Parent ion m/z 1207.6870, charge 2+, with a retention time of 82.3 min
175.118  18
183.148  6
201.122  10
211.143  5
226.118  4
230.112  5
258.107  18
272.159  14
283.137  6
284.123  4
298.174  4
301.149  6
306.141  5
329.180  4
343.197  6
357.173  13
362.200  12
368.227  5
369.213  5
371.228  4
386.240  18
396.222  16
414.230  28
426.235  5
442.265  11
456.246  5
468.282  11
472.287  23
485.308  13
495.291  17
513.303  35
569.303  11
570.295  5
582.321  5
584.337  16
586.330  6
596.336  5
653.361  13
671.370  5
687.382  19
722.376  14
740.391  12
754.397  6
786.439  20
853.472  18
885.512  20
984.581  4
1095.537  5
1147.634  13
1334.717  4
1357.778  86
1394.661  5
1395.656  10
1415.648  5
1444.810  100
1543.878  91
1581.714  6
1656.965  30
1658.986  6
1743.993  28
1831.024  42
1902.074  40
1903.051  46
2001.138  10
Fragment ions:
175.118: y1
183.148: int(PI-CO)
201.122: int(SI)
211.143: int(PI)
226.118: b3-H2O
230.112: int(ATG)
272.159: int(TGL)
283.137: b4-H2O
298.174: int(SPI)
301.149: b4
343.197: int(ATGL)
371.228: int(TGLV)
386.240: a5
396.222: b5-H2O
414.230: b5
426.235: int(TNPL)
472.287: y4
485.308: a6
495.291: b6-H2O
513.303: b6
569.303: y5-NH3
584.337: b7
586.330: y5
653.361: b8-H2O
671.370: b8
687.382: y6
740.391: b9-H2O
786.439: y7
853.472: b10-H2O
885.512: y8
984.581: y9
1147.634: y10
1357.778: y12
1444.810: y13
1543.878: y14
1656.965: y15
1743.993: y16
1831.024: y17
1902.074: y18
2001.138: y19
First choice: AATGLVASSIVSPIYVVVTNPLSR
Certainty: firm, 99%
Chemical formula: C109H184N28O33; Calculated mass: 2413.3581 Da; Precursor error: +0.6 ppm; Matched intensity: 79%; Bonds covered: 17 of 23; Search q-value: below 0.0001; Protein match: Mitochondrial carrier (PTTT1_LOCUS53234, A0A8J9X8P5); Protein positions: 219-242; Stretches of unproven order: A1-G4, P13-I14, P21-S23

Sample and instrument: Sample source (organism): Phaeodactylum tricornutum. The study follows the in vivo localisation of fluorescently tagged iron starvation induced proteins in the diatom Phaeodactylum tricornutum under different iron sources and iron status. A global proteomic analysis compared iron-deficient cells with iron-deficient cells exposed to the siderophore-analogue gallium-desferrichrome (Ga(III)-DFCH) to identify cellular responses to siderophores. Conditions of this sample: material: cells. Protease used: trypsin. Instrument | Q Exactive Plus.